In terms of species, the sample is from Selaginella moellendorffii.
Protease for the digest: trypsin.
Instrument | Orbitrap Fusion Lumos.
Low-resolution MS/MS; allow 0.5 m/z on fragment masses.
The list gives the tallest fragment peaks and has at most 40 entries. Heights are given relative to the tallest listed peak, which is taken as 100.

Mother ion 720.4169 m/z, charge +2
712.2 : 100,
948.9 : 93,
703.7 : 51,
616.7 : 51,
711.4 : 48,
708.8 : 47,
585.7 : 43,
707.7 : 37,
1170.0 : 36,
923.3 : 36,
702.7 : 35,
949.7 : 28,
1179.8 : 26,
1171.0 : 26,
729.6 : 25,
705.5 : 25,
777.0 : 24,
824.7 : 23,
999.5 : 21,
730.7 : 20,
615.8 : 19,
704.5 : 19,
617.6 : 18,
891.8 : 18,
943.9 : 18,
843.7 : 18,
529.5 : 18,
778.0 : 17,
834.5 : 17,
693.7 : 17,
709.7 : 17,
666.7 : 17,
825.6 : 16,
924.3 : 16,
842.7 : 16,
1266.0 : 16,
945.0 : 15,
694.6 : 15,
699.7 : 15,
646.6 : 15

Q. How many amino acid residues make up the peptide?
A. The peptide is 13 residues long.

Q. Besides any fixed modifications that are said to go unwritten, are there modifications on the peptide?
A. The answer is no.

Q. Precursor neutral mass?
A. It is 1438.819 Da, since (m/z − 1.00728) × 2 gives that value.

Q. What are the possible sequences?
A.
#1 VGNPETLLSQLLR, secure

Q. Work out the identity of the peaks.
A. {"529.5": "y4+", "616.7": "y5+", "729.6": "y6+", "842.7": "y7+", "943.9": "y8+", "1170.0": "y10+", "585.7": "y10++", "824.7": "b8+", "1266.0": "b12+", "693.7": "b7-H2O+", "617.6": "y5+ iso1", "1171.0": "y10+ iso1"}

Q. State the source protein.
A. ROCO family protein (SELMODRAFT_449240, D8TE15), residues 215 to 227; it is shared, with other genes numbering 5.

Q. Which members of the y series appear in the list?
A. y4, y5, y6, y7, y8 and y10.